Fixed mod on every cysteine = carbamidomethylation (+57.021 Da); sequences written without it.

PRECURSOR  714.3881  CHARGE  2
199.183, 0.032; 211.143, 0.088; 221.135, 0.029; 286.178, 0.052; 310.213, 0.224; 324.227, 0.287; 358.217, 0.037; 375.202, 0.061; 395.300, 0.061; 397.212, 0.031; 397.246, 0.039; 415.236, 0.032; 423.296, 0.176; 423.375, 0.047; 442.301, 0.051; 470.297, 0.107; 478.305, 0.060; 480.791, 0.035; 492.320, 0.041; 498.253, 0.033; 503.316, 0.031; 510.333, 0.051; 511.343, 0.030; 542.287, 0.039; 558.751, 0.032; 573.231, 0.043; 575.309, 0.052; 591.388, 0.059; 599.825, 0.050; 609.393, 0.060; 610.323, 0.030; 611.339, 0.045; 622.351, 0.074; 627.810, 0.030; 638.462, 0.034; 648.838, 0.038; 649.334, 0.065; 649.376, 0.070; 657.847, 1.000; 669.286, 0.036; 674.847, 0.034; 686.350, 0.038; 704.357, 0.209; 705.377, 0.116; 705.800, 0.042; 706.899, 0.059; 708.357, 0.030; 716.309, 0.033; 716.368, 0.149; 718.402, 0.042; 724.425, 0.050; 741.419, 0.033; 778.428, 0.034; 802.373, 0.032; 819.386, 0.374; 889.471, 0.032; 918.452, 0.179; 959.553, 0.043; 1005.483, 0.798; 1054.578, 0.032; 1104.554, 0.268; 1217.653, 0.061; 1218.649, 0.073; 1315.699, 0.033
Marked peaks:
ion	m/z
b2	211.143
internal-VSV	286.178
internal-PLV	310.213
b3	324.227
y3	375.202
a4	395.300
internal-PLVS	397.246
b4	423.296
b5-H2O	492.320
b5	510.333
y5	575.309
b6-H2O	591.388
b6	609.393
internal-PLVSVD	611.339
y12-H2O++	648.838
y12-NH3++	649.334
y12++	657.847
y6-H2O	686.350
y6	704.357
parent-H2O++	705.377
b7	724.425
y7	819.386
y8	918.452
y9	1005.483
y10	1104.554
y11	1217.653
y11 isotope	1218.649
Candidate sequences:
1. LPLVSVDESLAER (very strong, 99%)
Matched intensity: 74%; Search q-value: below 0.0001; Measured neutral mass: 1426.762 Da

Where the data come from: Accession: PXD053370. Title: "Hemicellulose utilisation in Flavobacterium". The sample comes from Flavobacterium sp. F52. Conditions of this sample: strain: DSM2064 (UW101); material: whole cells; medium: minimal A medium with xyloglucan. Protease for the digest: trypsin. The mass spectrometer used for acquisition was Orbitrap Fusion.